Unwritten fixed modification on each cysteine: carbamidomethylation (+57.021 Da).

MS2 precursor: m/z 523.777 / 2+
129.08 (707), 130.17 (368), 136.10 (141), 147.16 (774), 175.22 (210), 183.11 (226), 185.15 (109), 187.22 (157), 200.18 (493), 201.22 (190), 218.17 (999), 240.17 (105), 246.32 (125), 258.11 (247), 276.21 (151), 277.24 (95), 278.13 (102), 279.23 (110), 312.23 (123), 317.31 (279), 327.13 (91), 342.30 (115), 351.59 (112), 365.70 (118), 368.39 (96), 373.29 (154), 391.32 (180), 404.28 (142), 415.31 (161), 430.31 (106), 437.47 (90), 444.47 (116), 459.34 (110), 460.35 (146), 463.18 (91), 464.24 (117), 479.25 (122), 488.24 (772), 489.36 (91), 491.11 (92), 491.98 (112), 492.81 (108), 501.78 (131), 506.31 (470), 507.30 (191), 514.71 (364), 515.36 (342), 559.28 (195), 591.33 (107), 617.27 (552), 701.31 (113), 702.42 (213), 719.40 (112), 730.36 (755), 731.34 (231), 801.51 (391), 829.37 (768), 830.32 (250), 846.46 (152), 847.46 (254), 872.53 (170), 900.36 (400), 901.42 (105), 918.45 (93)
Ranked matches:
- KEDAEKQAK (0.85)
Monoisotopic mass: 1045.5404 Da
Matched intensity: 36%
Bonds covered: 6 of 8
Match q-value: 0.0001
Order taken from the database: A4-K6
Matched peaks:
- y1-H2O, 129.08
- y1, 147.16
- y2-H2O, 200.18
- y2, 218.17
- b2-H2O, 240.17
- b2, 258.11
- b3, 373.29
- precursor-H2O^2, 514.71
- b6, 701.31
- b7, 829.37
- b7 13C, 830.32
- b8, 900.36
- y8, 918.45

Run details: Digestion of the proteins employed trypsin. Acquired on Orbitrap Fusion Lumos. Fragment tolerance: 0.5 m/z.